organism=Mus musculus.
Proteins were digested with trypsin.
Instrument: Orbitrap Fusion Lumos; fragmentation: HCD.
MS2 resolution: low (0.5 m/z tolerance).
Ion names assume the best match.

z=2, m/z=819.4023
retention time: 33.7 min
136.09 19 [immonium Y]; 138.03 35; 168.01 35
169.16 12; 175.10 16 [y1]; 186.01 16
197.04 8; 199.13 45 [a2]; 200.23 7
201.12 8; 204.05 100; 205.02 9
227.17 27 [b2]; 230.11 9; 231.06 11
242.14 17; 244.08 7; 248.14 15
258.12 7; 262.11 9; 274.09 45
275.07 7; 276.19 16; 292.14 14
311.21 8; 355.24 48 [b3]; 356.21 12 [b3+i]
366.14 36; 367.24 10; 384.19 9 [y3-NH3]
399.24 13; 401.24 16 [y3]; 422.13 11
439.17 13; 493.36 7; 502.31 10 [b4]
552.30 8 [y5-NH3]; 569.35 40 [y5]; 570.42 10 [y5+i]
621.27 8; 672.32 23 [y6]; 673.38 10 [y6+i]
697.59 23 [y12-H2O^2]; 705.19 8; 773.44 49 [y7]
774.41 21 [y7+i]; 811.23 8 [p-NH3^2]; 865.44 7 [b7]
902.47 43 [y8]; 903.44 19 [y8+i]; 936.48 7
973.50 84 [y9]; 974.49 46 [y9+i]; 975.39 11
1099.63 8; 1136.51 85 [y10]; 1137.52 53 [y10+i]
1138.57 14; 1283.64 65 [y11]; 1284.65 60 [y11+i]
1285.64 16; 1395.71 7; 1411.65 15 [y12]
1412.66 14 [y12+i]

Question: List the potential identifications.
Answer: LLQFYAETCPAPER
Estimated confidence: 99%

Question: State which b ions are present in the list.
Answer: b2, b3, b4 and b7.

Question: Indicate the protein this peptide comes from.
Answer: Unconventional myosin-Ic (Myo1c, Q9WTI7), residues 153 to 166.

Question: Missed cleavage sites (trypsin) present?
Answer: No missed sites.